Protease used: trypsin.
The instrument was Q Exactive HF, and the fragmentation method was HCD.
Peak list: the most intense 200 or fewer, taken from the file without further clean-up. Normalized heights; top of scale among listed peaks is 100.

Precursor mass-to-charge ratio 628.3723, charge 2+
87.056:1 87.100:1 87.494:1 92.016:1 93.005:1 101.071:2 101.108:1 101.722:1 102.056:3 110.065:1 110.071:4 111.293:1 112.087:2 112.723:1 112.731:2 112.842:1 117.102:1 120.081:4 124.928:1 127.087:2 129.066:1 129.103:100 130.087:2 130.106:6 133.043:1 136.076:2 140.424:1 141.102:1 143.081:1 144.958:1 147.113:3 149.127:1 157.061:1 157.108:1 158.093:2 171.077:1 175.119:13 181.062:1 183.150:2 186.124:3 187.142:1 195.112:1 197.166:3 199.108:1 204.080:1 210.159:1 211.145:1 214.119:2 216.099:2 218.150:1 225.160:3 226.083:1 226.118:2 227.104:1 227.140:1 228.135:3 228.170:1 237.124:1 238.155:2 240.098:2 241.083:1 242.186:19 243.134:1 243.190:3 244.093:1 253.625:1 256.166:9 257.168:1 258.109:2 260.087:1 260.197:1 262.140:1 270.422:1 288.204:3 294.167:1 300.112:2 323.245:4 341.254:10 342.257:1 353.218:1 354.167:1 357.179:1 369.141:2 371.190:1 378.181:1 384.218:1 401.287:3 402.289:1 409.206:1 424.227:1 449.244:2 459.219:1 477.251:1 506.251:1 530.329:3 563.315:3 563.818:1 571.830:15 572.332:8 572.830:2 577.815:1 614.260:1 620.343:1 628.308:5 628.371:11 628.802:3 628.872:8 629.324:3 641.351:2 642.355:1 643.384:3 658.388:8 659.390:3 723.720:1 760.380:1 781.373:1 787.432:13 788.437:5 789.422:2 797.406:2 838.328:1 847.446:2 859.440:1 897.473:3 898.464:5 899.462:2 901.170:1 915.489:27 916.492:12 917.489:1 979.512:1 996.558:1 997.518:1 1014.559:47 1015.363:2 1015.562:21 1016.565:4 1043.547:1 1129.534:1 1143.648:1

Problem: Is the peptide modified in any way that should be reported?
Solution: No, none to report.

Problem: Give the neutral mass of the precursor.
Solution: Computed: 1254.730 Da. Method: (m/z − 1.00728) × 2.

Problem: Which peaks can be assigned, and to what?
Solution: [(175.119, "y1 +R"), (288.204, "y2 +L"), (401.287, "y3 +L"), (530.329, "y4 +E"), (658.388, "y5 +Q"), (787.432, "y6 +E"), (915.489, "y7 +Q"), (1014.559, "y8 +V"), (571.830, "y9^2+ +K"), (242.186, "b2 +LK"), (341.254, "b3 +V"), (157.108, "y1-H2O"), (158.093, "y1-NH3"), (897.473, "y7-H2O"), (898.464, "y7-NH3"), (449.244, "y7-H2O^2+"), (563.315, "y9-NH3^2+"), (225.160, "b2-NH3"), (323.245, "b3-H2O"), (628.371, "p^2+"), (228.135, "int. VQ"), (228.170, "int. KV"), (240.098, "int. QE-H2O"), (243.134, "int. EL"), (258.109, "int. QE"), (357.179, "int. VQE"), (371.190, "int. QEL"), (101.071, "Q immonium"), (101.108, "K immonium"), (102.056, "E immonium"), (112.087, "R-NH3 immonium"), (243.190, "b2 13C"), (342.257, "b3 13C"), (402.289, "y3 13C"), (563.818, "y9-NH3^2+ 13C"), (572.332, "y9^2+ 13C"), (572.830, "y9^2+ 13C2"), (628.872, "p^2+ 13C"), (659.390, "y5 13C"), (788.437, "y6 13C"), (899.462, "y7-NH3 13C"), (916.492, "y7 13C"), (917.489, "y7 13C2"), (1015.562, "y8 13C"), (1016.565, "y8 13C2")]

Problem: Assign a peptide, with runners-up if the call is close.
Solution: LKVQEQELLR - 0.99

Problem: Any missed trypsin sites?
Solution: Cleavage did not occur after K2; the total is 1.

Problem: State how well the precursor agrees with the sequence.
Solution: With a calculated m/z of 628.3721, the error comes to +0.4 ppm.

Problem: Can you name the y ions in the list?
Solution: y1, y2, y3, y4, y5, y6, y7, y8 and y9.

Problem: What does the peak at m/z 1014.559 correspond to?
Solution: At m/z 1014.559 the ion is y8, which denotes the last 8 residues (VQEQELLR), charge 1+.